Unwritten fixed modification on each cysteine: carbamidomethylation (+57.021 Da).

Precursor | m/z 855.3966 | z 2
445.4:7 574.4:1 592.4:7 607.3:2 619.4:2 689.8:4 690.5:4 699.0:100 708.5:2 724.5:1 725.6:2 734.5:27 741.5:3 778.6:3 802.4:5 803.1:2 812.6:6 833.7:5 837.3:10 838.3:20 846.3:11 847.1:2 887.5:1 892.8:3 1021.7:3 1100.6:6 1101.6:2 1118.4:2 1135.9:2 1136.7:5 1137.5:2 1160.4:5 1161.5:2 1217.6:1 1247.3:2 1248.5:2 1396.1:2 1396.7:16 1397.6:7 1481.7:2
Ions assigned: 445.4 is y3 | 592.4 is y4 | 699.0 is y10++ | 725.6 is y11-H2O++ | 734.5 is y11++ | 778.6 is y5 | 846.3 is prec-H2O++ | 1021.7 is y7 | 1100.6 is b9-H2O | 1136.7 is y8 | 1137.5 is y8 M+1 | 1396.7 is y10 | 1397.6 is y10 M+1
Sequence: ELAPYDENWFYTR[+6.0201]
P(correct): 99%
Runners-up: none
PTMs: a heavy SILAC label on R13
Chemical formula: C74[13C]6H106N18O24
Theoretical neutral mass: 1708.7829 Da
Bond coverage: 7 of 12
Measured neutral mass: 1708.779 Da

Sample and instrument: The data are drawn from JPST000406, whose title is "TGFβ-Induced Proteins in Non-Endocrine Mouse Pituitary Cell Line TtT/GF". Organism(s): Mus musculus. Conditions of this sample: strain: TtT/GF; material: cultured cells; silac mix: vehicle (light) and TGFβ (heavy); fraction: fraction 2. The protein sample was treated with trypsin for digestion. Data were collected on LTQ Orbitrap. Fragment masses are of low resolution, good to about 0.5 m/z.